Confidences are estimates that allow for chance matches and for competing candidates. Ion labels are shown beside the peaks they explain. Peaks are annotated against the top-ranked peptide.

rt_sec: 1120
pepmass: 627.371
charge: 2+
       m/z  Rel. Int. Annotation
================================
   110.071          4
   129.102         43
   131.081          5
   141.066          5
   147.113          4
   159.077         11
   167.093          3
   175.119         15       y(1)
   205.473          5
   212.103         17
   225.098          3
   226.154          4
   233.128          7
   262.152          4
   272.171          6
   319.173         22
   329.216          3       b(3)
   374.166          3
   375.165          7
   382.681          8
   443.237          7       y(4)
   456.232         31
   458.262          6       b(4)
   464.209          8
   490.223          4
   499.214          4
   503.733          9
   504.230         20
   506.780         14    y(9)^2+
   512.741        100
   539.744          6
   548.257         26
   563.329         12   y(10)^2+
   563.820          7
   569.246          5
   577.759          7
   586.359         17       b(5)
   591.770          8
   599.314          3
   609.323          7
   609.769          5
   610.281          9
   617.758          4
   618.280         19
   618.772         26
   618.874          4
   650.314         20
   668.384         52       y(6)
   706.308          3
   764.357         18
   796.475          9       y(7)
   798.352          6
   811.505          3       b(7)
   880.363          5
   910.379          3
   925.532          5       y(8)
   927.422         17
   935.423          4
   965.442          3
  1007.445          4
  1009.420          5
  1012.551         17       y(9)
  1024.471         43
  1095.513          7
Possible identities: {"KLSEKPKPNGR": "99%"}
Modifications: none; Elemental formula: C54H96N18O16; Calculated mass: 1252.7252 Da; Intensity explained: 21%; Bonds covered: 7 of 10; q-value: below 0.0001; Protein match: Protein LYRIC (MTDH, Q86UE4); Residues whose order the peaks leave open: P6-K7, P8-G10

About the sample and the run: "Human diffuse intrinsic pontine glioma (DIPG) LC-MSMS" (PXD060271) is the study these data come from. The sample was obtained from Homo sapiens. Conditions of this sample: material: cells; extract: anti-Flag immunoprecipitation. Digestion protease: trypsin. Fragment spectra were generated by HCD and measured on Q Exactive HF.